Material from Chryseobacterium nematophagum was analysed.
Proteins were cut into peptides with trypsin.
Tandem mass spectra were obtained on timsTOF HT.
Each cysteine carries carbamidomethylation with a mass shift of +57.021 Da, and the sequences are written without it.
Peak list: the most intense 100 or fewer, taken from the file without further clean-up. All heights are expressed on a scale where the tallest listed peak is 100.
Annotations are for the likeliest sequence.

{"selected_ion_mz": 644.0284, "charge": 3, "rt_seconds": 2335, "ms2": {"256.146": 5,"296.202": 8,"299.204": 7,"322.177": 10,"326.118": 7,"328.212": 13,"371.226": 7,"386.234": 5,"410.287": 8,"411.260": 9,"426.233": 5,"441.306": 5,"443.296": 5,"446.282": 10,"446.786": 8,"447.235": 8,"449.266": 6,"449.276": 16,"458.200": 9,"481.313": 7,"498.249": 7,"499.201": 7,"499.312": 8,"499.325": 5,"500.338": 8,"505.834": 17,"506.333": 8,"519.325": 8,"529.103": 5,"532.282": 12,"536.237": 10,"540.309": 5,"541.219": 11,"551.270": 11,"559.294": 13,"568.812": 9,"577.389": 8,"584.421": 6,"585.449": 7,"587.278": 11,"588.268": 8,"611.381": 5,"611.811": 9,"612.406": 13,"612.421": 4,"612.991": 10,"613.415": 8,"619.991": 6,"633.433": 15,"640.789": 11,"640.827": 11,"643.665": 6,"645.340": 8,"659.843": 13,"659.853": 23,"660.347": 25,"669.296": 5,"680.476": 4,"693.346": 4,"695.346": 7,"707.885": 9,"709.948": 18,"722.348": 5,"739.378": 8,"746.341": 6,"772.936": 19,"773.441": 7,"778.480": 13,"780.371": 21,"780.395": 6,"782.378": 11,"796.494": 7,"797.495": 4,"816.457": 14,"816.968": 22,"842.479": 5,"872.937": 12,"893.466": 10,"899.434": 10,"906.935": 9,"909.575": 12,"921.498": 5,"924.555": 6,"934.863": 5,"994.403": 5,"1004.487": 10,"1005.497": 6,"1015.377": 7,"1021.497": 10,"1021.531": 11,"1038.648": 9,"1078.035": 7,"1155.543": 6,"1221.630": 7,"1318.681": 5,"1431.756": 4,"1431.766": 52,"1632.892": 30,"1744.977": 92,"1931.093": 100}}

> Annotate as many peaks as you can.
299.204 -> b_3; 386.234 -> b_4; 411.260 -> internal SILP; 426.233 -> internal PSLQ; 446.282 -> b_9-H2O^2+; 446.786 -> b_9-H2O^2+ iso1; 447.235 -> y_8^2+; 449.276 -> y_4; 481.313 -> b_5-H2O; 499.325 -> b_5; 519.325 -> b_10^2+; 559.294 -> y_10-NH3^2+; 612.406 -> b_6; 613.415 -> b_6 iso1; 659.843 -> y_12^2+; 693.346 -> y_6; 707.885 -> y_13-NH3^2+; 772.936 -> y_14^2+; 773.441 -> y_14^2+ iso1; 778.480 -> b_8-H2O; 780.371 -> y_7; 796.494 -> b_8; 797.495 -> b_8 iso1; 816.457 -> y_15^2+; 893.466 -> y_8; 909.575 -> b_9; 1004.487 -> y_9-NH3; 1005.497 -> y_9-NH3 iso1; 1021.531 -> y_9; 1221.630 -> y_11; 1318.681 -> y_12; 1431.766 -> y_13; 1744.977 -> y_16

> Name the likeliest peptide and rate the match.
GKISILPSLQLSQ(deam)DSSKK
P(correct): 0.98

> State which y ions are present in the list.
y4, y6, y7, y8, y9, y11, y12, y13, y14, y15 and y16.

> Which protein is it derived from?
Uncharacterized protein (D1631_02835, A0A3M7TBQ4), residues 382 to 399 (other genes whose proteins hold it: 1).

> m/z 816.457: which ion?
The signal at m/z 816.457 is annotated y_15^2+: the last 15 residues (SILPSLQLSQDSSKK), charge 2+.